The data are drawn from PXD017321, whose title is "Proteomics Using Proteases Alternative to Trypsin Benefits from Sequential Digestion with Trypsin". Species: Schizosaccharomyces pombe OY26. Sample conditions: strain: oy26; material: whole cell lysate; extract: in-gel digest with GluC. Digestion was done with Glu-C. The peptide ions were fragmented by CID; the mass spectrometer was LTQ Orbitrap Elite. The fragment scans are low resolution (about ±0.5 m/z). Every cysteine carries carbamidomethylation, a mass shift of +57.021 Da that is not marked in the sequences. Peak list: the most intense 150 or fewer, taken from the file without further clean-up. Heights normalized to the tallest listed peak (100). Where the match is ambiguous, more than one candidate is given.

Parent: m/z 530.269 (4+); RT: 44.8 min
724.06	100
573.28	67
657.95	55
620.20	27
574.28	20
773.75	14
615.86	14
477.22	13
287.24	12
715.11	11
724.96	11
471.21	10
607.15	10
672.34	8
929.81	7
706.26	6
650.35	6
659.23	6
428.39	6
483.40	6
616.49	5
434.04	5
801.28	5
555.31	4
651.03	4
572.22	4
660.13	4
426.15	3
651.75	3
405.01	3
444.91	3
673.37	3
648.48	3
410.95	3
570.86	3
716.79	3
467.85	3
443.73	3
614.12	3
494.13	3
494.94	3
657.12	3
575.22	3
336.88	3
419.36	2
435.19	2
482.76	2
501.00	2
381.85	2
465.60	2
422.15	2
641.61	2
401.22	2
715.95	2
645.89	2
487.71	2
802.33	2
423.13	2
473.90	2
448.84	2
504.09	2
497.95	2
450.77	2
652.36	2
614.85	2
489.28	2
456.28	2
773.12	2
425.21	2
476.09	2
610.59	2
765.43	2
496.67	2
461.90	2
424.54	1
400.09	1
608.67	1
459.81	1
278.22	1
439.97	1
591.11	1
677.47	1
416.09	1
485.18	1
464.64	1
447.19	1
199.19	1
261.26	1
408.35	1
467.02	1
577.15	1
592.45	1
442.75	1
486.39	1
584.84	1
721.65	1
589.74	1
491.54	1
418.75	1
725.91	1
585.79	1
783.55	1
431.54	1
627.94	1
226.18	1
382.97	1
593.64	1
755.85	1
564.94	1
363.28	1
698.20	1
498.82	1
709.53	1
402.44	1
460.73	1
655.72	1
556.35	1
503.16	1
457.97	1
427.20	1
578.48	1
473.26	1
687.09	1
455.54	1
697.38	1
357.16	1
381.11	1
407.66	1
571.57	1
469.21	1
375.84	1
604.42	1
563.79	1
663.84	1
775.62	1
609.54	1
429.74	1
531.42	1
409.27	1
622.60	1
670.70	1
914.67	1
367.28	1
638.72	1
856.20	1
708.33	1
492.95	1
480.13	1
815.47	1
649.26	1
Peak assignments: y5 at 573.28, y5++ at 287.24, y6 +V at 672.34, y7 +E at 801.28, b11++ at 615.86, b13++ +SE at 724.06, b14++ +V at 773.75, b18+++ at 657.95, y5-H2O at 555.31, b13-H2O++ at 715.11, b13-H2O+++ or b13-NH3+++ at 477.22, b11-H2O++ or b11-NH3++ at 607.15, y5-H2O M+1 at 556.35, y5 M+1 at 574.28, y6 M+1 at 673.37, y7 M+1 at 802.33
Top candidate: IKDISSKQENSSEVPKAEE [very high, 99%]
Modifications: none
Elemental formula: C88H148N24O36
Bond coverage: 5 of 18
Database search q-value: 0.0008
Source protein: La protein homolog (sla1, P87058)
Location: 10-28
Taxon: Schizosaccharomyces pombe
Observed mass: 2117.047 Da
Residues whose order the peaks leave open: I1-S11, P15-E18